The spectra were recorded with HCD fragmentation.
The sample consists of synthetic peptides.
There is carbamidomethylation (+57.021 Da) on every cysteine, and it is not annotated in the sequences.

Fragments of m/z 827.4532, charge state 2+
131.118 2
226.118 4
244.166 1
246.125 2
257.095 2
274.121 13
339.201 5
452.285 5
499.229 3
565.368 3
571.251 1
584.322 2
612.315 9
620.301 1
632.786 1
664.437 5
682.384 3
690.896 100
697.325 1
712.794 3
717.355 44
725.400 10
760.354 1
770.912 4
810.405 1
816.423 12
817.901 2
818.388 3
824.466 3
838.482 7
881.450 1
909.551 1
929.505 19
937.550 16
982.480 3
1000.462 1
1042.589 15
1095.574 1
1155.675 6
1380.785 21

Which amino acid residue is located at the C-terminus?
Lysine, symbol K.

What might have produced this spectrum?
* LCPQLIIVPPNFDK (99%)

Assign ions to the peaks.
226.118  int. PQ
246.125  a2+
274.121  b2+
339.201  int. PQL
452.285  int. PQLI
499.229  b4+
565.368  int. PQLII
571.251  int. PPNFD
584.322  a5+
612.315  b5+
620.301  y5+
664.437  int. PQLIIV
682.384  y12-NH3++
690.896  y12++
717.355  y6+
725.400  b6+
770.912  y13++
816.423  y7+
838.482  b7+
909.551  a8+
929.505  y8+
937.550  b8+
1042.589  y9+
1155.675  y10+
1380.785  y12+

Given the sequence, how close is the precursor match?
The m/z calculates to 827.4553, so the error is -2.5 ppm.

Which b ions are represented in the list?
b2, b4, b5, b6, b7 and b8.